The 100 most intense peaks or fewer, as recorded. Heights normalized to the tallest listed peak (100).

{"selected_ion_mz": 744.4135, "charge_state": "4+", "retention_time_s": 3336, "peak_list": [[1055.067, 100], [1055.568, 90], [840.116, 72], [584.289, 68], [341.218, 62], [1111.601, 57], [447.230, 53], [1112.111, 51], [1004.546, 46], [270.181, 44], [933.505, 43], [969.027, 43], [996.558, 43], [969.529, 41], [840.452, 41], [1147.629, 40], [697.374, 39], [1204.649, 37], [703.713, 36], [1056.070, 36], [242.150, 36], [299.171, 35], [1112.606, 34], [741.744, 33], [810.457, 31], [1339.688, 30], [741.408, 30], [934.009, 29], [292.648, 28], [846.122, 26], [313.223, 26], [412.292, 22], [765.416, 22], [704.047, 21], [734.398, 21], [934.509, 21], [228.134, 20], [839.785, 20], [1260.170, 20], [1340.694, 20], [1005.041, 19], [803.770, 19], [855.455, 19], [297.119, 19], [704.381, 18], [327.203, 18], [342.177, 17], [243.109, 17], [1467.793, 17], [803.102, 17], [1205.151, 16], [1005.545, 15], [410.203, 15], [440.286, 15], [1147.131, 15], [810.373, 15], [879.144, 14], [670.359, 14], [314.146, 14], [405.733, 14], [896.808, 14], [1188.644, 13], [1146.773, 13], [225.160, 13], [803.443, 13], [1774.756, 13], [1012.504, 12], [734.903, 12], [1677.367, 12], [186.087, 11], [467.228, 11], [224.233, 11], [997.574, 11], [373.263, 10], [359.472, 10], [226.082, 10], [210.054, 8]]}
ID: VGIAVQNAITAAGVELKDLDSVILHGGASR (prob. 0.99)
Modifications: none
Chemical formula: C129H220N38O42
Error: +0.1 ppm
Intensity explained: 68%
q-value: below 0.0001
Organism: Chaetomium thermophilum
Ions assigned: internal NA = 186.087 | internal VQ = 228.134 | internal GIA = 242.150 | internal QN = 243.109 | b(3) = 270.181 | y(6)(2+) = 292.648 | internal AVQ = 299.171 | a(4) = 313.223 | internal QNA = 314.146 | b(4) = 341.218 | internal VQN = 342.177 | y(8)(2+) = 405.733 | a(5) = 412.292 | b(5) = 440.286 | y(5) = 447.230 | y(6) = 584.289 | y(7) = 697.374 | y(21)(3+) = 703.713 | y(21)(3+) iso1 = 704.047 | y(21)(3+) iso2 = 704.381 | y(14)(2+) = 734.398 | y(14)(2+) iso1 = 734.903 | y(22)(3+) = 741.408 | y(22)(3+) iso1 = 741.744 | y(24)(3+) = 803.102 | y(24)(3+) iso1 = 803.443 | y(8) = 810.457 | y(16)(2+) = 855.455 | y(18)(2+) = 933.505 | y(18)(2+) iso1 = 934.009 | y(18)(2+) iso2 = 934.509 | y(19)(2+) = 969.027 | y(19)(2+) iso1 = 969.529 | y(10) = 996.558 | y(20)(2+) = 1004.546 | y(20)(2+) iso1 = 1005.041 | y(20)(2+) iso2 = 1005.545 | y(21)(2+) = 1055.067 | y(21)(2+) iso1 = 1055.568 | y(21)(2+) iso2 = 1056.070 | y(23)(2+) = 1147.131 | y(23)(2+) iso1 = 1147.629 | y(13) = 1339.688 | y(13) iso1 = 1340.694 | y(14) = 1467.793

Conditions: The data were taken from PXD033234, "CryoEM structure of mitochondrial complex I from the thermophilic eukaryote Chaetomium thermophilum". Species sampled: Thermochaetoides thermophila. Sample conditions: material: purified mitochondrial complex I. Proteins were cut into peptides with trypsin. Mass spectrometer: Orbitrap Fusion Lumos. Fragmentation method: HCD.